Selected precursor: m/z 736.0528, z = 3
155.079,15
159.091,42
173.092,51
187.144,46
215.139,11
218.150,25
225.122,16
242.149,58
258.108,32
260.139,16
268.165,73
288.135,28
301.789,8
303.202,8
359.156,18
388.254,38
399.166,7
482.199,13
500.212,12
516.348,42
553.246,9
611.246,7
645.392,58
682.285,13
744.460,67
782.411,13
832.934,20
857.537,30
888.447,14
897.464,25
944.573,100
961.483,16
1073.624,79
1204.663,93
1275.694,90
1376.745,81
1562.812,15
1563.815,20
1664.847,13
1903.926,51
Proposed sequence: ATIQETWTAMESLVEKGLAK [99%]
Modifications: none; Formula: C97H160N24O32S; Calculated mass: 2205.1351 Da; Matched intensity: 87%; Bonds covered: 13 of 19; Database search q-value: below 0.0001; Precursor neutral mass: 2205.137 Da; Order not shown by the fragments: A1-T2, I3-T6, G17-L18, A19-K20
Labelled peaks: 218.15 [y2], 388.25 [y4], 516.35 [y5], 645.39 [y6], 744.46 [y7], 857.54 [y8], 944.57 [y9], 1073.62 [y10], 1204.66 [y11], 1275.69 [y12], 1376.75 [y13], 1562.81 [y14], 173.09 [b2], 888.45 [y16-NH3++], 1903.93 [y17-NH3], 155.08 [b2-H2O], 268.17 [b3-H2O], 187.14 [int TI-CO], 215.14 [int TI], 242.15 [int IQ], 258.11 [int QE], 260.14 [int TW-CO], 288.14 [int TW], 359.16 [int QET], 159.09 [immonium W], 1563.82 [y14 13C]

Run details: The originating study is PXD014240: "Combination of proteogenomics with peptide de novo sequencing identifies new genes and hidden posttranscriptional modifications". Sampled organism(s): Sordaria macrospora. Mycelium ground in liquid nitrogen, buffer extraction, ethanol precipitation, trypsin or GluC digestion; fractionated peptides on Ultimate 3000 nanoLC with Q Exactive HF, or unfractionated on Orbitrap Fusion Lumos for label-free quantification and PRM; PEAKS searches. The sample was digested using trypsin.